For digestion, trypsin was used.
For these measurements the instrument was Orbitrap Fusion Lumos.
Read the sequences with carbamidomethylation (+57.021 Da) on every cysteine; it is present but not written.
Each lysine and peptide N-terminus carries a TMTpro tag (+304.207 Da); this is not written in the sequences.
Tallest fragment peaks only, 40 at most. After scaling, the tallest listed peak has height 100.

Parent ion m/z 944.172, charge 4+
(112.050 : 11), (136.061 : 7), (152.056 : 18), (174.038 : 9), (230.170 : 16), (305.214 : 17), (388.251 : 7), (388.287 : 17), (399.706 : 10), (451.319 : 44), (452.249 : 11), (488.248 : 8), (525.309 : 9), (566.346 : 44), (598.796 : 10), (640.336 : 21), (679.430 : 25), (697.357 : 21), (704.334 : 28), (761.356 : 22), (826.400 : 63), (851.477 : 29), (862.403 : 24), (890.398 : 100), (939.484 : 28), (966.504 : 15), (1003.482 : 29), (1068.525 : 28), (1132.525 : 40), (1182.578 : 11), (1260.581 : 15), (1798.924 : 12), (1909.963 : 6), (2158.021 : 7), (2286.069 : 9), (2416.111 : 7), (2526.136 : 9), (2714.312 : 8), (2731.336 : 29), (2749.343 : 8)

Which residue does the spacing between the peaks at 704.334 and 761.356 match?
The gap amounts to 57.022; the matching residue is glycine (G) at residue mass 57.021.

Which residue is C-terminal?
Lysine, i.e. K.

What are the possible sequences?
M[+15.9949]HDGELEQEEDDEKS[+79.9663]DSEDGDLDK, highly likely, 95%

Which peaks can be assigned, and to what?
b(5) = 890.398 | b(5)-CH4SO = 826.400 | y(2) = 566.346 | y(1) = 451.319 | b(7) = 1132.525 | b(6) = 1003.482 | y(5) = 851.477 | b(7)-CH4SO = 1068.525 | b(6)-CH4SO = 939.484 | b(3) = 704.334 | y(3) = 679.430 | a(5) = 862.403 | b(4) = 761.356 | b(4)-CH4SO = 697.357 | b(3)-CH4SO = 640.336 | cleaved tag = 305.214 | b(8) = 1260.581 | y(6) = 966.504 | y(11)-H3PO4 = 1798.924 | b(1) = 452.249 | y(8) = 1182.578 | b(2)-CH4SO = 525.309 | y(16)-H3PO4 = 2416.111 | y(14)-H3PO4 = 2158.021

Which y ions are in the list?
y1, y2, y3, y5, y6 and y8.

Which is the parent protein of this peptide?
Midasin (Mdn1, A2ANY6), residues 4733 to 4756.

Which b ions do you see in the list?
b1, b3, b4, b5, b6, b7 and b8.

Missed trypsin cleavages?
No cut occurred after K14, so the count is 1.